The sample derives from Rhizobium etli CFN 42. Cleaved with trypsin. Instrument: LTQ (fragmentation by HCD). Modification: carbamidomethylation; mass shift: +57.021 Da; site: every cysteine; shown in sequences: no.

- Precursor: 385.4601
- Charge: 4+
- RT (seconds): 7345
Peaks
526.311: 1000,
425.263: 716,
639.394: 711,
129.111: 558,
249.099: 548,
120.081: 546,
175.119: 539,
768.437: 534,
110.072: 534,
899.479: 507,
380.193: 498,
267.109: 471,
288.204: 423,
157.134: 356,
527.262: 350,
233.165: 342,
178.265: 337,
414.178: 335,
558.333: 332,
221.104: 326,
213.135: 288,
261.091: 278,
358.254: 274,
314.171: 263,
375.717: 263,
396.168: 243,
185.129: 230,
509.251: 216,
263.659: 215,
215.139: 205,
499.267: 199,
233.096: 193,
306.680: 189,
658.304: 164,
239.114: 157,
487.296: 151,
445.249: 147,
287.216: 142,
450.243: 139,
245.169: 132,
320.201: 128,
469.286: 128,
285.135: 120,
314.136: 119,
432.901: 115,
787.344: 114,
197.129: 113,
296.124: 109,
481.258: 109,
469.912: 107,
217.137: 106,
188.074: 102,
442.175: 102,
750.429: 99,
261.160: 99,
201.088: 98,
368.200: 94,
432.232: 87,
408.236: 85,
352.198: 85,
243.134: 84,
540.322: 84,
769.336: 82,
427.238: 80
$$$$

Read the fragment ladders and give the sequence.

The precursor ion (m/z 385.4601, charge 4+) has a neutral mass of 1537.811 Da.

We read the y series from the C-terminus, starting from water plus a proton (19.018):
y1 175.119: +156.101 = R
y2 288.204: +113.085 = L/I
y3 425.263: +137.059 = H
y4 526.311: +101.048 = T
y5 639.394: +113.083 = L/I
y6 768.437: +129.043 = E
y7 899.479: +131.042 = M
Whole peptide (MH+) minus the last y ion: 639.34 = residues not identified by this step

The b ions, taken from the N-terminus, build up from a proton (1.007):
b2 243.134: +242.127 = perhaps E + L/I, or K + N (order unknown)
b3 380.193: +137.059 = H
b4 527.262: +147.069 = F

Across the two ladders, b 527.262 to the complement of y 899.479: 113.08 = L/I

Putting the steps together: <gap 242.127>HFLMELTHLR. This is not a full sequence. I and L are not distinguished.

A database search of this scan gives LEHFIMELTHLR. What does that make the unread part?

LE accounts for the 242.127 gap (calc. 242.127).
The peptide's calculated mass is 1537.808 Da.

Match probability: 0.99
Peak labels: {"110.072": "imm. H", "120.081": "imm. F", "175.119": "y1", "213.135": "y3²⁺", "215.139": "a2", "221.104": "TH-H2O internal", "233.096": "ME-CO internal", "233.165": "FI-CO internal", "239.114": "TH internal", "243.134": "b2", "249.099": "EH-H2O internal", "261.091": "ME internal", "261.160": "FI internal", "263.659": "y4²⁺", "267.109": "EH internal", "285.135": "HF internal", "288.204": "y2", "320.201": "y5²⁺", "352.198": "a3", "375.717": "y6-H2O²⁺", "380.193": "b3", "396.168": "EHF-H2O internal", "408.236": "y3-NH3", "414.178": "EHF internal", "425.263": "y3", "432.901": "y10³⁺", "450.243": "y7²⁺", "499.267": "a4", "509.251": "b4-H2O", "526.311": "y4", "527.262": "b4", "639.394": "y5", "750.429": "y6-H2O", "768.437": "y6", "899.479": "y7"}